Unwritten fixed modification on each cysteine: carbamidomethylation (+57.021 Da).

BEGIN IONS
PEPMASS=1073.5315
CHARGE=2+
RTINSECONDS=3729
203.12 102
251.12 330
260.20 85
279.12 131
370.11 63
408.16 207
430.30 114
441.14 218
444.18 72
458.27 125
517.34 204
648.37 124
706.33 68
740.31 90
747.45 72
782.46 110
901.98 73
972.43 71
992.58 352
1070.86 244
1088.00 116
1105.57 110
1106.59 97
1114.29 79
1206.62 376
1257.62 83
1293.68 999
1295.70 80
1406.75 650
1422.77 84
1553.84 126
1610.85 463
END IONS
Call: FMEQGFLSTTQEVMSGILK
Estimated probability: 99%
Elemental formula: C95H152N22O30S2; Mass error: -0.1 ppm; Cleavages seen: 11 of 18; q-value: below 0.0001; Species: Nezara viridula; Order not shown by the fragments: F1-M2, S8-E12, G16-I17, L18-K19
Peak identities:
251.12	a2
260.20	y2
279.12	b2
408.16	b3
430.30	y4
517.34	y5
648.37	y6
740.31	b6
747.45	y7
1293.68	y12
1406.75	y13
1553.84	y14
1610.85	y15

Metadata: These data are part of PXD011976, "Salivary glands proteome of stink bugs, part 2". Taxon: Nezara viridula. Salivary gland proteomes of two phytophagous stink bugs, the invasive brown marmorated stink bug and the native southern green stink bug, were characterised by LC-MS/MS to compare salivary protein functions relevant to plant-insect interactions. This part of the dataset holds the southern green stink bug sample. Conditions of this sample: material: salivary glands; sex and stage: mature female; extract: soluble protein extract, trypsin digest. Digestion protease: trypsin. The mass spectrometer used for acquisition was Q Exactive Plus.